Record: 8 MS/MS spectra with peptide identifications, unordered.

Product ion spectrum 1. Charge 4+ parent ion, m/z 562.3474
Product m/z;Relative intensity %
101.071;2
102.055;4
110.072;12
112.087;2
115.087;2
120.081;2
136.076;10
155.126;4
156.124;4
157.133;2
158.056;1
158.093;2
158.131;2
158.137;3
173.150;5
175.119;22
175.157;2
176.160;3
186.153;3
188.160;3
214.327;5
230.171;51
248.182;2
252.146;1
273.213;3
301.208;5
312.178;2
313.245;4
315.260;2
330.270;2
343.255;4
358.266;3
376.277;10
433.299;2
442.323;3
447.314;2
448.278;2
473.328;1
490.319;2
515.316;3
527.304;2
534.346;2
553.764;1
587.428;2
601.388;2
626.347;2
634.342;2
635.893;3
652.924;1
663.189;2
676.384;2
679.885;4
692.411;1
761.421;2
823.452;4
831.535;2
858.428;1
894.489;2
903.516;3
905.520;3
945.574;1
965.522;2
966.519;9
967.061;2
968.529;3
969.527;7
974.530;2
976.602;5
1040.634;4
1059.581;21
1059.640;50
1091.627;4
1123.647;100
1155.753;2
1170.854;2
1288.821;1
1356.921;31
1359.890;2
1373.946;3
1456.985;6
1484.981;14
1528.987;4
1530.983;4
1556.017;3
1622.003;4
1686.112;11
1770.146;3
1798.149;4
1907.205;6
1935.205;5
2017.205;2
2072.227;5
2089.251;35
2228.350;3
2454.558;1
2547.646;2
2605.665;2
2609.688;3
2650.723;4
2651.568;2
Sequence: [+229.1629]-LVLQK[+229.1629]DDK[+229.1629]GIHHR, probability 0.90
Elemental formula: C92[13C]12H175N26[15N]3O25
Share of listed intensity explained: 22%
Bond coverage: 7 of 12
Organism: Homo sapiens
Residues the ladder does not order: L3-D6, K8-I10
Assigned peaks:
imm(Q)	101.071
imm(H)	110.072
imm(R-NH3)	112.087
y_1-NH3	158.093
y_1	175.119
cleaved tag	230.171
y_2	312.178
a_1	315.260
b_1	343.255
b_2	442.323
b_7^2	635.893
y_6	976.602
y_7	1091.627
b_6	1155.753
a_10	1770.146
b_10	1798.149
a_11	1907.205
b_11	1935.205

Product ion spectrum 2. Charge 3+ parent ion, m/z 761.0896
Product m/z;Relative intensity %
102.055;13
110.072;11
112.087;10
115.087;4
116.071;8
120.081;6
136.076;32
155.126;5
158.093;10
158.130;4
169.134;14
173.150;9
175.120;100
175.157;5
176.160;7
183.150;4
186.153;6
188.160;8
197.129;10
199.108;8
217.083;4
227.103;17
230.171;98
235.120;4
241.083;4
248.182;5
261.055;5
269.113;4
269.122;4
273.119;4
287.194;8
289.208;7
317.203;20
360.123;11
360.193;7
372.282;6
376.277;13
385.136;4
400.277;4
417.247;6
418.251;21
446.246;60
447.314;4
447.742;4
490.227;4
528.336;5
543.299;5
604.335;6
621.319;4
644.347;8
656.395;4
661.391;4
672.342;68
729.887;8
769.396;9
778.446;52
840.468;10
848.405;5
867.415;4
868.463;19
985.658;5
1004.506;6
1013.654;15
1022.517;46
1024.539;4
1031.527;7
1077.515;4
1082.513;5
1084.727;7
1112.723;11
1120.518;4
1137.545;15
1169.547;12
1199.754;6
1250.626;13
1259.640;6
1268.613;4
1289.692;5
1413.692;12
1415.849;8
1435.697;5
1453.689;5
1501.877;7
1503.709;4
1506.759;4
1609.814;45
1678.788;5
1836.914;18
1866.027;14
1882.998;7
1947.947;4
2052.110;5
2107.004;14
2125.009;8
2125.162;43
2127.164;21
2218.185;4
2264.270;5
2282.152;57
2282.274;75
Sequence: [+229.1629]-GLGAQK[+229.1629]VSSQSFSEIER, probability 0.99
Elemental formula: C93[13C]8H167N25[15N]2O32
Share of listed intensity explained: 27%
Bond coverage: 11 of 16
Organism: Homo sapiens
Residues the ladder does not order: G3-A4, S9-Q10, F12-E14, I15-E16
Assigned peaks:
imm(E)	102.055
imm(R-NH3)	112.087
imm(F)	120.081
y_1-NH3	158.093
y_1	175.120
cleaved tag	230.171
b_1	287.194
a_2	372.282
b_2	400.277
y_3	417.247
b_4	528.336
b_5	656.395
y_7	867.415
y_13-H2O^2	868.463
a_6	985.658
b_6	1013.654
y_9	1082.513
a_7	1084.727
b_7	1112.723
y_10	1169.547
b_8	1199.754
y_11	1268.613
b_11	1501.877

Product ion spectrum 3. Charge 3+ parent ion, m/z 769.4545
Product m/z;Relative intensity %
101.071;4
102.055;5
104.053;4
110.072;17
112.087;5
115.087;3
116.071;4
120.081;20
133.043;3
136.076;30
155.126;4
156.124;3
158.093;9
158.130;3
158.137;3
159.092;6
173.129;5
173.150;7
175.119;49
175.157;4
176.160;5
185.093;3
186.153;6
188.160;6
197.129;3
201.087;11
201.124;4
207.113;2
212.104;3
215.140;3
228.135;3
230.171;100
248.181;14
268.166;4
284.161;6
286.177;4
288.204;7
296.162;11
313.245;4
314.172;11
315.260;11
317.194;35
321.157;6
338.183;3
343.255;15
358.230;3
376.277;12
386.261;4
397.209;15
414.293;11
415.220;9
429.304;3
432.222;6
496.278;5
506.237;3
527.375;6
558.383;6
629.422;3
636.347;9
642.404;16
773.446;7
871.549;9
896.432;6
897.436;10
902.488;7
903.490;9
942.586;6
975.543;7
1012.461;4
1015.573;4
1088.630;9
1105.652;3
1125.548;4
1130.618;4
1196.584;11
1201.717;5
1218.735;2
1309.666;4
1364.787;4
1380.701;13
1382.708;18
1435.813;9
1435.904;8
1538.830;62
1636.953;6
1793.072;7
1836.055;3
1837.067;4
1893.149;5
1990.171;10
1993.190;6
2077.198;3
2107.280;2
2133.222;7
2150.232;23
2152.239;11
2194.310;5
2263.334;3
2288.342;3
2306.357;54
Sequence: [+42.0106]-ASLTVK[+229.1629]AYLLGK[+229.1629]EDAAR, probability 0.99
Elemental formula: C98[13C]8H178N24[15N]2O30
Share of listed intensity explained: 47%
Bond coverage: 12 of 16
Organism: Homo sapiens
Residues the ladder does not order: A1-S2, G11-E13
Assigned peaks:
imm(E)	102.055
imm(R-NH3)	112.087
imm(Y)	136.076
y_1-NH3	158.093
y_1	175.119
b_2	201.087
cleaved tag	230.171
a_3	286.177
b_3-H2O	296.162
b_3	314.172
y_3	317.194
b_4-H2O	397.209
b_4	415.220
y_4	432.222
b_5-H2O	496.278
int TVK[+229.1629]	558.383
int TVK[+229.1629]A	629.422
b_6	871.549
b_7	942.586
y_7	975.543
y_8	1088.630
b_8	1105.652
y_9	1201.717
b_9	1218.735
y_10	1364.787
y_11	1435.813
y_12	1793.072
b_14	1990.171
y_14	1993.190
precursor	2306.357

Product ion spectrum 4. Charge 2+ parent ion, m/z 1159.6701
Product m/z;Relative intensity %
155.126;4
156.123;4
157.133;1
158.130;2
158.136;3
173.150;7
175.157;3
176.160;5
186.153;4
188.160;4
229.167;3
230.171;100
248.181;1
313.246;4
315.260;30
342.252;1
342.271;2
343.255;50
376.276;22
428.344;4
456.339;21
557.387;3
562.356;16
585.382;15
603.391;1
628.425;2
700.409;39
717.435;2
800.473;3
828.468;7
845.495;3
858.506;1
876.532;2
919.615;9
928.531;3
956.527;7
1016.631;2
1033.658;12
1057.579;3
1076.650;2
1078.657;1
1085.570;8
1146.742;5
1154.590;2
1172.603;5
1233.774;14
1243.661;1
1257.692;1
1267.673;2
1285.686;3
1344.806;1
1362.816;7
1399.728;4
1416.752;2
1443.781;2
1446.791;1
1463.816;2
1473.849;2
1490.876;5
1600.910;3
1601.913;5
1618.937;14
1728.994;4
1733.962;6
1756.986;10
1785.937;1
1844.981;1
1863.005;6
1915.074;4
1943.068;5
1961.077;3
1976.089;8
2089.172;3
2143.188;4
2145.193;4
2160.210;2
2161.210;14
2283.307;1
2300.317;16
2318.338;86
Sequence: [+229.1629]-IIEDQQESLNK[+229.1629]WK[+229.1629], probability 0.99
Elemental formula: C96[13C]12H175N22[15N]3O30
Share of listed intensity explained: 82%
Bond coverage: 12 of 12
Organism: Homo sapiens
Residues the ladder does not order: none
Assigned peaks:
cleaved tag	230.171
a_1	315.260
b_1	343.255
y_1	376.276
a_2	428.344
b_2	456.339
a_3	557.387
y_2	562.356
b_3	585.382
b_4	700.409
a_5	800.473
b_5	828.468
y_3	919.615
a_6	928.531
b_6	956.527
y_4-NH3	1016.631
y_4	1033.658
a_7	1057.579
b_7	1085.570
y_5	1146.742
b_8-H2O	1154.590
b_8	1172.603
y_6	1233.774
a_9	1257.692
b_9-H2O	1267.673
b_9	1285.686
y_7-H2O	1344.806
y_7	1362.816
b_10	1399.728
y_8-NH3	1473.849
y_8	1490.876
y_9-NH3	1601.913
y_9	1618.937
a_11	1728.994
y_10	1733.962
b_11	1756.986
y_11-H2O	1844.981
y_11	1863.005
a_12	1915.074
b_12	1943.068
y_12	1976.089
precursor	2318.338

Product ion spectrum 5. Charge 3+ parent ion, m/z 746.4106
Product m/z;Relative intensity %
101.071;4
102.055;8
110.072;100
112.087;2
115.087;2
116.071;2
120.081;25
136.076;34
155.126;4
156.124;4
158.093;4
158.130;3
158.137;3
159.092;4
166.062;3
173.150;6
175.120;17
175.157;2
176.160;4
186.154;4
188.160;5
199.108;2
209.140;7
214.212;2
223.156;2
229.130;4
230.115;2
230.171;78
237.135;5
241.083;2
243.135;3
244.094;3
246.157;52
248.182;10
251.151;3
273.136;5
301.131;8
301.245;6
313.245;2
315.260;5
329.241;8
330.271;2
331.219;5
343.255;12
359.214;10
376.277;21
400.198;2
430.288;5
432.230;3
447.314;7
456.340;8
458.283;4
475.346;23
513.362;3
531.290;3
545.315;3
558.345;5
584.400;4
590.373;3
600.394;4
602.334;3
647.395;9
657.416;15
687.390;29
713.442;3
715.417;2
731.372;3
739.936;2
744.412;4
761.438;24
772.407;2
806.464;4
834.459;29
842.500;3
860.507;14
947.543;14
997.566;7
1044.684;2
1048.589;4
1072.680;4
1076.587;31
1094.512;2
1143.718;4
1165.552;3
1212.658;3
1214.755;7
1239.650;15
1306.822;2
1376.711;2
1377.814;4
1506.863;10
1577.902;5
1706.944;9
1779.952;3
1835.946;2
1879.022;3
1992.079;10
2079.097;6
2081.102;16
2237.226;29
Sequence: [+229.1629]-EVSGIK[+229.1629]AAYEAELGDAR, probability 0.99
Elemental formula: C92[13C]8H163N23[15N]2O32
Share of listed intensity explained: 37%
Bond coverage: 14 of 16
Organism: Homo sapiens
Residues the ladder does not order: L13-D15
Assigned peaks:
imm(E)	102.055
imm(R-NH3)	112.087
imm(Y)	136.076
y_1-NH3	158.093
y_1	175.120
y_2-NH3	229.130
cleaved tag	230.171
int GDA	244.094
y_2	246.157
a_1	331.219
b_1	359.214
y_4-H2O	400.198
a_2	430.288
b_2	458.283
y_5	531.290
b_3	545.315
b_4	602.334
b_5	715.417
y_7	731.372
a_6	1044.684
b_6	1072.680
y_10	1094.512
b_7	1143.718
y_11	1165.552
b_8	1214.755
b_9	1377.814
b_10	1506.863
b_11	1577.902
b_12	1706.944
y_15	1779.952
y_16	1879.022
b_15	1992.079
precursor	2237.226
Probable second peptide in the scan: [+229.1629]-VTQEFLEYHVNGDVK[+229.1629], 3+, precursor 746.07. Ions: y_1 376.277, y_2 475.346, b_3 558.345, y_3 590.373, y_4 647.395, b_4 687.390, y_5 761.438, b_5 834.459, y_6 860.507, b_6 947.543, y_7 997.566, b_7 1076.587, b_8 1239.650, b_9 1376.711

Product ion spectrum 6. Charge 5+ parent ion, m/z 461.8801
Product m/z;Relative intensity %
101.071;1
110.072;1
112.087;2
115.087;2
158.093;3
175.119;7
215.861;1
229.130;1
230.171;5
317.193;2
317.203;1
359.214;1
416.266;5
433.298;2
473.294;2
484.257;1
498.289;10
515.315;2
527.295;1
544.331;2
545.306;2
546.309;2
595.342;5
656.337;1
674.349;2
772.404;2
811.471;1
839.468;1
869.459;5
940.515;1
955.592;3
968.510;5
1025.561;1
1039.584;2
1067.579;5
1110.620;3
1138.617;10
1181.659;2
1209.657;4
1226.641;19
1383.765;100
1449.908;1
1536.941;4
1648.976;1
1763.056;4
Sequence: [+229.1629]-SVQPQSHK[+229.1629]PQPTRK[+229.1629], probability 0.90
Elemental formula: C93[13C]12H176N27[15N]3O27
Share of listed intensity explained: 8%
Bond coverage: 5 of 13
Organism: Homo sapiens
Residues the ladder does not order: V2-Q3, P4-Q5, H7-K8, P9-K14
Assigned peaks:
imm(Q)	101.071
imm(H)	110.072
imm(R-NH3)	112.087
cleaved tag	230.171
b_1	317.203
b_3	544.331
y_6	955.592
y_8	1449.908
y_9	1536.941

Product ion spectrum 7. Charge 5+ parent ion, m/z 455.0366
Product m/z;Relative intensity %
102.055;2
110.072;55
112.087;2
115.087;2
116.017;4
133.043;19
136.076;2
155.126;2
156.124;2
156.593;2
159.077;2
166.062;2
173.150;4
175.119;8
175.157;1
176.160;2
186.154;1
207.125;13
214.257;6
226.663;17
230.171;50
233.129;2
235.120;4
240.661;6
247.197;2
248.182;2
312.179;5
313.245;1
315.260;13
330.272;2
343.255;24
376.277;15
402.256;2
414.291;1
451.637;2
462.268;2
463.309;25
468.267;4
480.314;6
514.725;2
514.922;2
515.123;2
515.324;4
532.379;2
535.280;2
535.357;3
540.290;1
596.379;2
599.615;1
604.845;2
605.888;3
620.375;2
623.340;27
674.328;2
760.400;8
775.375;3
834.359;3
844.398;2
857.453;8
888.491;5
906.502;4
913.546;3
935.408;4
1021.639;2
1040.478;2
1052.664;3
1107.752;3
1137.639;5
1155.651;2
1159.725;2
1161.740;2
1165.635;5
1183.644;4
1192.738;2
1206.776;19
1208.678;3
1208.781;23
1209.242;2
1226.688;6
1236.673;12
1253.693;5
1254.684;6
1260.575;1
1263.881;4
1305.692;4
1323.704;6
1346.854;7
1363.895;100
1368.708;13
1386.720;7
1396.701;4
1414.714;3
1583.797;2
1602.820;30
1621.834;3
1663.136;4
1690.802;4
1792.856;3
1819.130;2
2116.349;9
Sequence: [+229.1629]-IHTGERPYAC[+57.0215]PHC[+57.0215]SK[+229.1629], probability 0.99
Elemental formula: C92[13C]8H157N27[15N]2O27S2
Share of listed intensity explained: 45%
Bond coverage: 11 of 14
Organism: Homo sapiens
Residues the ladder does not order: G4-R6, P7-Y8
Assigned peaks:
imm(E)	102.055
imm(H)	110.072
imm(R-NH3)	112.087
imm(C(cam))	133.043
imm(Y)	136.076
cleaved tag	230.171
b_2^2	240.661
a_1	315.260
b_1	343.255
y_1	376.277
precursor-NH3^5	451.637
b_6^2	462.268
y_2	463.309
b_2	480.314
b_4-H2O	620.375
y_3	623.340
y_4	760.400
y_5	857.453
b_6-NH3	906.502
a_8	1155.651
b_8-H2O	1165.635
b_8	1183.644
a_9	1226.688
b_9-H2O	1236.673
b_9	1254.684
a_10	1386.720
b_10-H2O	1396.701
b_10	1414.714
y_12	1690.802

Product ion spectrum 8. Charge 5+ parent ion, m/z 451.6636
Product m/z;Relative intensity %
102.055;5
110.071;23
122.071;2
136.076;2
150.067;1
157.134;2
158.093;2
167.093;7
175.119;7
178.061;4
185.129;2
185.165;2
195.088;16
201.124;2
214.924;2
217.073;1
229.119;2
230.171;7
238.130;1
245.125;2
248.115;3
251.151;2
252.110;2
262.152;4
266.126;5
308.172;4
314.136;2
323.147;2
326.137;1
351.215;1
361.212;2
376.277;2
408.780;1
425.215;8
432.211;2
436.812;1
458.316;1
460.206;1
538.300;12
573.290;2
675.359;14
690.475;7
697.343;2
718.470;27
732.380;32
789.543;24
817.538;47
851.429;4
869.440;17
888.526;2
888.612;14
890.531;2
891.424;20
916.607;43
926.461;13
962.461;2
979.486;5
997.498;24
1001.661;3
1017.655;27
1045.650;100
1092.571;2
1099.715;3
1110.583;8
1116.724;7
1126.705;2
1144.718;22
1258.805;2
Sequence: [+229.1629]-MK[+229.1629]VVEVLAGHGHLYSR, probability 0.99
Elemental formula: C96[13C]8H170N26[15N]2O25S
Share of listed intensity explained: 89%
Bond coverage: 15 of 15
Organism: Homo sapiens
Residues the ladder does not order: none
Assigned peaks:
imm(E)	102.055
imm(H)	110.071
imm(Y)	136.076
int LA-CO	157.134
y_1-NH3	158.093
int GH-CO	167.093
y_1	175.119
int LA	185.129
int GH	195.088
int VE-CO	201.124
int VE	229.119
cleaved tag	230.171
y_2-NH3	245.125
int HL	251.151
int GHG	252.110
y_2	262.152
int AGH	266.126
y_14^5	308.172
int AGHG	323.147
b_1	361.212
y_3	425.215
y_4	538.300
y_5	675.359
a_2	690.475
b_2	718.470
y_6	732.380
a_3	789.543
b_3	817.538
y_7-H2O	851.429
y_7	869.440
a_4	888.612
b_4	916.607
y_8	926.461
y_9-H2O	979.486
y_9	997.498
a_5	1017.655
b_5	1045.650
y_10-H2O	1092.571
y_10	1110.583
a_6	1116.724
b_6-H2O	1126.705
b_6	1144.718

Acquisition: Source organism: Homo sapiens. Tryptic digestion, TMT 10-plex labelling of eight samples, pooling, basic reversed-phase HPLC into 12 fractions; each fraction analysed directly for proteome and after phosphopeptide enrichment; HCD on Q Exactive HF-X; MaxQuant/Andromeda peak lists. Digested with trypsin. Measured on Q Exactive HF-X. Fragments with a clear isotope pattern were recalculated as singly charged ions.